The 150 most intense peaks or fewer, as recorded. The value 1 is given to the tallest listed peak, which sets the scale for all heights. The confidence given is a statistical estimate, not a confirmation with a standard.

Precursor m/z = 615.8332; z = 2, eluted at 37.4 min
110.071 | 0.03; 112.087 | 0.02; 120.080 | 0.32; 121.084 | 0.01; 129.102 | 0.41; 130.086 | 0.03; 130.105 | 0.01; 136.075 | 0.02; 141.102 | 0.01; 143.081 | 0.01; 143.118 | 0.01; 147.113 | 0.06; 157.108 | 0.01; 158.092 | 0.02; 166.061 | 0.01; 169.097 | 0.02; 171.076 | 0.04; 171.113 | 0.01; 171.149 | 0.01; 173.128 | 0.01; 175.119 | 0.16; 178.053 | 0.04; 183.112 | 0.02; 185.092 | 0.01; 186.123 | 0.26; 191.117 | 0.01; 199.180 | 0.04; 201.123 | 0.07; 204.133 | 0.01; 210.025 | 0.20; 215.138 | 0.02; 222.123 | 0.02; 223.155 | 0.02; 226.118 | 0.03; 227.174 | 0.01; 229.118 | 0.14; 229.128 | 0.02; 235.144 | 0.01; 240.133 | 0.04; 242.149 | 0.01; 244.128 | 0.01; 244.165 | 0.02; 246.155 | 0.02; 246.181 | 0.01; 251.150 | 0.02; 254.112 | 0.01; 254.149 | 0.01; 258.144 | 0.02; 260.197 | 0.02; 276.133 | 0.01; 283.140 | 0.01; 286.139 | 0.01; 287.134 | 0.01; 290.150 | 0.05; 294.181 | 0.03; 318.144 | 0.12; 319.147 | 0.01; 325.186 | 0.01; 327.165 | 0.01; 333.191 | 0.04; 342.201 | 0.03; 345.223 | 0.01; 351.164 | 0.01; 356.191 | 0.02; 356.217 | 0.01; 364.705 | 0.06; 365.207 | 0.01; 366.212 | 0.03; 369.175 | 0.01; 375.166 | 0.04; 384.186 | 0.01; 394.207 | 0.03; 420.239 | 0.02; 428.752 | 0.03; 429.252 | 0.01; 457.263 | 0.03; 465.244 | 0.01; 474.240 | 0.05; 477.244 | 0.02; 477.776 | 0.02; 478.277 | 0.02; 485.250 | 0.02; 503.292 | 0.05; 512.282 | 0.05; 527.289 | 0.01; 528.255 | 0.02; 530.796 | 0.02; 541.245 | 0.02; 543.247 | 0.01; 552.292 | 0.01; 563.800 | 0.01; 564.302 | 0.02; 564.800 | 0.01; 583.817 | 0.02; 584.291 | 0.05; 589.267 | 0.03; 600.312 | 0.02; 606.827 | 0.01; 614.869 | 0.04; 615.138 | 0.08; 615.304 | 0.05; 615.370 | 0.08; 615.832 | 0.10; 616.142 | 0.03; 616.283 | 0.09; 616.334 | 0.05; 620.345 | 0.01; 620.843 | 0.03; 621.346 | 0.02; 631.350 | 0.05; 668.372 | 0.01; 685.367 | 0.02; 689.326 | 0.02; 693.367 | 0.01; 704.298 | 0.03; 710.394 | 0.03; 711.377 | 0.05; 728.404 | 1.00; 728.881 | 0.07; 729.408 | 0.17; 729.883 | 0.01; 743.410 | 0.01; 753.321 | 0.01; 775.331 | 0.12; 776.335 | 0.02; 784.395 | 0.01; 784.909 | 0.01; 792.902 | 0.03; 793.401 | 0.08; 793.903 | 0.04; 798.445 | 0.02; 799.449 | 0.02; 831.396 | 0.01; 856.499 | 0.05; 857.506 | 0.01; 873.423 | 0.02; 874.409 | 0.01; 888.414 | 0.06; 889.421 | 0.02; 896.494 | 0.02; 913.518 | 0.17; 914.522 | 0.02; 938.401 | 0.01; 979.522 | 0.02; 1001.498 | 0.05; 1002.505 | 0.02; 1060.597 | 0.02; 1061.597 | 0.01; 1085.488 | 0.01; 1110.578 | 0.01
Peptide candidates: {"[+42.0106]-GAFGKPQGTVAR": "firm"}
Chemical formula: C54H87N17O16
Precursor error: +0.1 ppm
Explained intensity: 52%
Bond coverage: 9 of 11
Stretches of unproven order: G1-A2, G8-T9
Interpreted peaks:
ion	m/z
y1 +R	175.119
y2 +A	246.155
y3 +V	345.223
y5 +GT	503.292
y6 +Q	631.350
y7 +P	728.404
y7²⁺	364.705
y8 +K	856.499
y8²⁺	428.752
y9 +G	913.518
y9²⁺	457.263
y10²⁺ +F	530.796
b2 +[+42.0106]-GA	171.076
b3 +F	318.144
b4 +G	375.166
b6 +KP	600.312
y1-H2O	157.108
y1-NH3	158.092
y2-NH3	229.128
y7-H2O	710.394
y7-NH3	711.377
y7-NH3²⁺	356.191
y8-NH3²⁺	420.239
y9-NH3	896.494
b5-H2O	485.250
a2	143.081
a3	290.150
parent-H2O²⁺	606.827
parent²⁺	615.832
int(VA-CO)	143.118
int(VA)	171.113
int(TV-CO)	173.128
int(TV-H2O)	183.112
int(GK)	186.123
int(TV)	201.123
int(PQ)	226.118
int(GTV-H2O)	240.133
int(GTV)	258.144
int(AFG)	276.133
int(PQG)	283.140
int(QGT)	287.134
int(FGK)	333.191
int(PQGT)	384.186
imm R-NH3	112.087
imm F	120.080
imm F+i	121.084
b3+i	319.147
y7²⁺+i	365.207
y8²⁺+i	429.252
parent²⁺+i	616.334
y7+i	729.408
y8+i	857.506
y9+i	914.522

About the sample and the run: Sample source (organism): Homo sapiens. Sample details: clinical group: histologically normal; time: adult; material: CD8+ T cells; extract: SDS-PAGE gel protein fractionation; method: gel fractionation, LTQ Orbitrap Elite; fraction: 20. Digestion of the proteins employed trypsin. Fragmentation method: HCD.